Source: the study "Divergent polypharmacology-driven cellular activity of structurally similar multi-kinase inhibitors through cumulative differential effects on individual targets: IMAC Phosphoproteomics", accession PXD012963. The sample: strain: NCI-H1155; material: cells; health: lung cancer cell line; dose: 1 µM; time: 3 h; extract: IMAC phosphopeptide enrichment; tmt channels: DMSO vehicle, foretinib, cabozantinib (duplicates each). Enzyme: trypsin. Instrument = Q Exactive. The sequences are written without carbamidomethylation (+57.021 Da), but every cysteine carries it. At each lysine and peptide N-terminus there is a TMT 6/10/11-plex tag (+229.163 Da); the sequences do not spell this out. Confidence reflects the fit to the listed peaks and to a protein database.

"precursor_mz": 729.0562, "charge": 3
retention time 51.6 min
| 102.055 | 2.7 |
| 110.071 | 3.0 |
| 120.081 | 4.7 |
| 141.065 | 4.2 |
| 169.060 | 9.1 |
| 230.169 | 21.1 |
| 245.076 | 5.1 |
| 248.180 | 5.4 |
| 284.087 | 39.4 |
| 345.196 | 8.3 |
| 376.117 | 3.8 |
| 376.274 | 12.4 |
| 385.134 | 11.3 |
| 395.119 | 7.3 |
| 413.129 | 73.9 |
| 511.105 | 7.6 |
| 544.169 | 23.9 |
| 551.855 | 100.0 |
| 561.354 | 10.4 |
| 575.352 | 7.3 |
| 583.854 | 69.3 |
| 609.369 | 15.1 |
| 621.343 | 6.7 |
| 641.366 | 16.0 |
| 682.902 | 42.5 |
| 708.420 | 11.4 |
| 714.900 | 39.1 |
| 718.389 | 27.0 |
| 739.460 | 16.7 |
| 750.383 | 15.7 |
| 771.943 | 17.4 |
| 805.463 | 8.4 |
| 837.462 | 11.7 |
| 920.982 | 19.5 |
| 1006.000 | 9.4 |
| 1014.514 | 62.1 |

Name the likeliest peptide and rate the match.
* DYLEERLEAEFGQK 0.99

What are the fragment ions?
imm E: 102.055
imm F: 120.081
tag ion: 230.169
b_1: 345.196
y_1: 376.274
y_3: 561.354
b_3: 621.343
y_4: 708.420
y_10^2: 718.389
b_4: 750.383
y_5: 837.462
y_13^2: 920.982